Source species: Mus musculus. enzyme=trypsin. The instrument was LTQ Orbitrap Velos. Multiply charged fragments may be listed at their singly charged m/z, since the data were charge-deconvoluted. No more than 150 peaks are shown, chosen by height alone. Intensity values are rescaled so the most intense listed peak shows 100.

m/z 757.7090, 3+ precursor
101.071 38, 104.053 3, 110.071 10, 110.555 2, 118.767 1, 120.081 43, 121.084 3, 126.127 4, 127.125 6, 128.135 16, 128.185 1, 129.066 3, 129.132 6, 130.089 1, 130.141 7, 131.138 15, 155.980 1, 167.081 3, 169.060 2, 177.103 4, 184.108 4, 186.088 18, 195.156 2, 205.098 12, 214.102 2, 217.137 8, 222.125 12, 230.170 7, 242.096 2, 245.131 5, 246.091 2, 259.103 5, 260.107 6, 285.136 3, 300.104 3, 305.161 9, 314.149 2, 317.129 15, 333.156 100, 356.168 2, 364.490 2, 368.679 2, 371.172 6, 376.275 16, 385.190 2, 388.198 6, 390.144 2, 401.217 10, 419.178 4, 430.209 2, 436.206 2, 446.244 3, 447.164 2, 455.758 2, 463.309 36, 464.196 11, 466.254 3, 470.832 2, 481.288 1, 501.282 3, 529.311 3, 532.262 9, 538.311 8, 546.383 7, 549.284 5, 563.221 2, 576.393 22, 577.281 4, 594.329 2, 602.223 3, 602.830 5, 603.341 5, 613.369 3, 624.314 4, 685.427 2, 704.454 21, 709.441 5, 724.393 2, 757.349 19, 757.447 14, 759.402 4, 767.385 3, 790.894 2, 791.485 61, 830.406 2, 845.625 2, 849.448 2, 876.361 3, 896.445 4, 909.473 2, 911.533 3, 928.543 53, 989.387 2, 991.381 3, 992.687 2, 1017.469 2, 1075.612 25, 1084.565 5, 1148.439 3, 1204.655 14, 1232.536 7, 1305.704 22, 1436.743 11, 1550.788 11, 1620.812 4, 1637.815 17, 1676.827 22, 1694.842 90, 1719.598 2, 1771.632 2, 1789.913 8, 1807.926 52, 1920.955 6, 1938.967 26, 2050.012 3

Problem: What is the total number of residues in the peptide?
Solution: Residue count: 18.

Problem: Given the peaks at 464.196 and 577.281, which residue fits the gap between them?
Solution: The gap is 113.085, which matches leucine or isoleucine (L/I), residue mass 113.084.

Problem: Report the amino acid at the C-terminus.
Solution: Lysine, written K.

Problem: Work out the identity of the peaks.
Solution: 376.275 [y1 +K(tmt)], 463.309 [y2 +S], 576.393 [y3 +I], 704.454 [y4 +Q], 791.485 [y5 +S], 928.543 [y6 +H], 1075.612 [y7 +F], 538.311 [y7^2+], 1204.655 [y8 +E], 602.830 [y8^2+], 1305.704 [y9 +T], 1436.743 [y10 +M], 1550.788 [y11 +N], 1637.815 [y12 +S], 1694.842 [y13 +G], 1807.926 [y14 +L], 1938.967 [y15 +M], 205.098 [b2 +FG], 333.156 [b3 +Q], 464.196 [b4 +M], 577.281 [b5 +L], 767.385 [y11-17^2+], 1676.827 [y13-18], 1789.913 [y14-18], 1920.955 [y15-18], 2050.012 [y16-17], 177.103 [a2], 305.161 [a3], 549.284 [a5], 186.088 [int. GQ], 217.137 [int. ML-28], 245.131 [int. ML], 246.091 [int. NM], 259.103 [int. GSN], 260.107 [int. QM], 285.136 [int. FH], 317.129 [int. GQM], 390.144 [int. GSNM], 101.071 [imm. Q], 104.053 [imm. M], 110.071 [imm. H], 120.081 [imm. F], 230.170 [intact tag], 126.127 [tag reporter], 127.125 [tag reporter], 128.135 [tag reporter], 129.132 [tag reporter], 130.141 [tag reporter], 131.138 [tag reporter], 121.084 [imm. F M+1]

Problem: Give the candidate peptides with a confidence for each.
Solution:
1. FGQMLGSNMTEFHSQISK(tmt) (99%)

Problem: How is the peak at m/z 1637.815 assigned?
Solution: m/z 1637.815 is assigned as y12, that is, the last 12 residues (SNMTEFHSQISK), charge 1+.